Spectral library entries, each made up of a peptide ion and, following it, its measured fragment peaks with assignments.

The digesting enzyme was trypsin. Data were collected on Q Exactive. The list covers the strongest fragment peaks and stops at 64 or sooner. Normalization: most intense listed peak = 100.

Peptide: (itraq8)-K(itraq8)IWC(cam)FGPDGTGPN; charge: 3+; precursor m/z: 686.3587
104.053 / 5, 108.485 / 4, 110.072 / 33, 127.087 / 39, 130.065 / 6, 133.043 / 5 (imm(C(cam))),
133.061 / 7 (y1), 136.076 / 27, 139.086 / 6, 141.102 / 5, 143.100 / 20, 145.099 / 7,
145.109 / 20, 147.108 / 6, 149.117 / 6, 155.082 / 34, 159.092 / 4 (imm(W)), 161.110 / 14,
165.117 / 4, 166.101 / 24, 167.082 / 7, 175.119 / 8, 177.119 / 4, 201.183 / 41,
205.190 / 14, 212.104 / 5, 213.086 / 25 (y2-17), 219.194 / 35, 223.200 / 7, 230.114 / 100 (y2),
261.100 / 5, 270.108 / 9 (y3-17), 287.134 / 28 (y3), 305.209 / 14 (cleaved tag), 323.222 / 17, 328.185 / 4,
369.257 / 27 (b1^2), 411.793 / 5, 425.798 / 7 (b2^2), 451.315 / 22, 518.838 / 7 (b3^2), 519.327 / 6,
553.342 / 6, 598.853 / 17 (b4^2), 628.337 / 7, 658.383 / 6, 672.387 / 5 (b5^2), 700.896 / 19 (b6^2),
737.508 / 8 (b1), 806.939 / 12 (b8^2)
Posterior probability: 0.99

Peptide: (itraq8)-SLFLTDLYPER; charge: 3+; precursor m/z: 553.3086
102.055 / 6 (imm(E)), 103.054 / 9, 104.053 / 7, 110.072 / 40, 112.087 / 6 (imm(R-17)), 130.067 / 20,
136.075 / 64 (imm(Y)), 141.102 / 31, 143.101 / 9, 145.109 / 15, 147.107 / 24, 153.109 / 6,
158.081 / 6, 158.093 / 9 (y1-17), 161.110 / 8, 163.098 / 8, 163.111 / 7, 165.117 / 16,
166.101 / 48, 174.130 / 7, 175.119 / 96 (y1), 197.127 / 7 (int(LT-18)), 199.107 / 16 (int(PE-28)), 201.124 / 7,
201.183 / 35, 205.191 / 7, 215.139 / 6 (int(LT)), 217.082 / 19 (int(TD)), 219.193 / 32, 227.102 / 9 (int(PE)),
257.092 / 8, 259.092 / 49, 261.100 / 32, 305.209 / 21 (cleaved tag), 323.221 / 6, 328.113 / 10,
330.163 / 6 (int(LTD)), 341.181 / 6, 344.145 / 6, 374.231 / 44, 384.186 / 51 (y3-17), 392.242 / 75 (b1),
401.214 / 81 (y3), 418.292 / 34, 420.232 / 6, 451.313 / 44, 459.317 / 7, 477.333 / 30 (a2),
487.313 / 18 (b2-18), 505.326 / 96 (b2), 564.277 / 72 (y4), 588.403 / 8, 624.397 / 25 (a3), 630.383 / 7,
652.391 / 100 (b3), 677.361 / 67 (y5), 761.416 / 10, 765.470 / 17 (b4), 792.381 / 41 (y6), 893.438 / 35 (y7),
894.430 / 22, 981.553 / 8 (b6), 982.531 / 9, 1006.506 / 8 (y8)
Posterior probability: 0.99